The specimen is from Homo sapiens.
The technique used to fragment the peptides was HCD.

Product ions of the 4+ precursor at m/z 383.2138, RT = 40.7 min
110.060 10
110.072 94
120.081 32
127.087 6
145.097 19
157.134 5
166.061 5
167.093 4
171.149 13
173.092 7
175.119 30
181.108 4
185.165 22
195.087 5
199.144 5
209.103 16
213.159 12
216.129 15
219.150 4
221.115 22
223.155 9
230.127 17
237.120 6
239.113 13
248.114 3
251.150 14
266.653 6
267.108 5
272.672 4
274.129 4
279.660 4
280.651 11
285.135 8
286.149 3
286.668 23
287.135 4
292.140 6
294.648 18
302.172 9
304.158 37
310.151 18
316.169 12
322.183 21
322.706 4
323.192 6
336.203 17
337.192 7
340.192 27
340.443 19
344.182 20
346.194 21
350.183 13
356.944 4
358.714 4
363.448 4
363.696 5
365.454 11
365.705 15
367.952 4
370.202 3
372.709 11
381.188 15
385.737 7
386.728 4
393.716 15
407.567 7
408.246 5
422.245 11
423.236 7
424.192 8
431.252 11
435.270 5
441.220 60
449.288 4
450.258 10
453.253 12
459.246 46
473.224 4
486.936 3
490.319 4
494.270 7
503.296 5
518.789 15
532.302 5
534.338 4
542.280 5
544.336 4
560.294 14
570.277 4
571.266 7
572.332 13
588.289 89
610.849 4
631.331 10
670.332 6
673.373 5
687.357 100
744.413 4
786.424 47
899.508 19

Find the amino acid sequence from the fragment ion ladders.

Precursor neutral mass is 1528.826 Da (m/z 383.2138, charge state 4+).

From the C-terminus, the y series, with water plus one proton (19.018) as its origin:
y1 175.119: +156.101 = R
y2 304.158: +129.039 = E
y3 441.220: +137.062 = H
y4 588.289: +147.069 = F
y5 687.357: +99.068 = V
y6 786.424: +99.067 = V
y7 899.508: +113.084 = L/I
Mass difference, last y ion to MH+: 630.33 = unidentified residues

b ladder as read from the N-terminus, with a proton (1.007) as the base:
b2 173.092: +172.085 = a gap that could be A + T
b3 310.151: +137.059 = H
b4 381.188: +71.037 = A
b5 494.270: +113.082 = L/I
b6 631.331: +137.061 = H
b7 744.413: +113.082 = L/I

Combined: {172.085}HALHLVVFHER. These steps give only the mass of each gap. Leu and Ile weigh the same, so both are written L.

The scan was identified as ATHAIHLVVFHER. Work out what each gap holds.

- AT: calculated 172.085, observed 172.085
The whole peptide comes to 1528.826 Da, against 1528.826 measured.

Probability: 99%
Fragment matches: y5 = 687.36, imm. H = 110.07, y4 = 588.29, y3 = 441.22, y6 = 786.42, HAIH internal = 459.25, y2 = 304.16, imm. F = 120.08, y1 = 175.12, y11 4+ = 340.19, LV-CO internal = 185.17, y3 2+ = 221.12, y8 3+ = 346.19, y5 2+ = 344.18, y11 4+ isotope = 340.44, y7 = 899.51, a2 = 145.10, y4 2+ = 294.65, b3 = 310.15, HA internal = 209.10, y8 2+ = 518.79, b4 = 381.19, y6 2+ = 393.72, y12 4+ isotope = 365.71, IH internal = 251.15, TH internal = 239.11, VV-CO internal = 171.15, LV internal = 213.16, b6 2+ = 316.17, y11 3+ = 453.25, b7 2+ = 372.71, y12 4+ = 365.45, b8 2+ = 422.25, b6 = 631.33, y7 2+ = 450.26, IH-CO internal = 223.16, FH internal = 285.14, y3-NH3 = 424.19, y4-NH3 = 571.27, THAI internal = 423.24, b2 = 173.09, y10 3+ = 407.57, b5 = 494.27, y5-NH3 = 670.33, b3-H2O = 292.14, AIHL internal = 435.27, HE internal = 267.11, VV internal = 199.14, y4-H2O = 570.28, y10 2+ = 610.85, y2-NH3 = 287.14, HLVV internal = 449.29, b7 = 744.41, HA-CO internal = 181.11, y2-H2O = 286.15, y12 3+ = 486.94